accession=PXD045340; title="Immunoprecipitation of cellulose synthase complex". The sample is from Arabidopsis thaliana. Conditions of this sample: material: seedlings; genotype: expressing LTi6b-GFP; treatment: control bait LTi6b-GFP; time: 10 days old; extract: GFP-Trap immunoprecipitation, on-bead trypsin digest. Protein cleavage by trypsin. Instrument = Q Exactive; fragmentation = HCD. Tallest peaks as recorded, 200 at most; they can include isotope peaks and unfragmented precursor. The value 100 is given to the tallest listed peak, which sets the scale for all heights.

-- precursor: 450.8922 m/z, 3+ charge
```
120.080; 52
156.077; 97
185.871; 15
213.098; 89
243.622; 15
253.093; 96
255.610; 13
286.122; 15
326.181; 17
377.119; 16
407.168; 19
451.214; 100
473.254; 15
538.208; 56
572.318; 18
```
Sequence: DHPGMIQVFLGH (99%)
Modified residues: none; Chemical formula: C61H91N17O16S; Calculated mass: 1349.6550 Da; Precursor neutral mass: 1349.655 Da; Peptide ends: one end was not made by the enzyme; Stretches of unproven order: D1-H2, P3-G4, I6-Q7
Fragment assignments: 156.077 (y1), 213.098 (y2), 326.181 (y3), 473.254 (y4), 572.318 (y5), 253.093 (b2), 407.168 (b4), 538.208 (b5), 286.122 (internal-PGM), 120.080 (immonium F)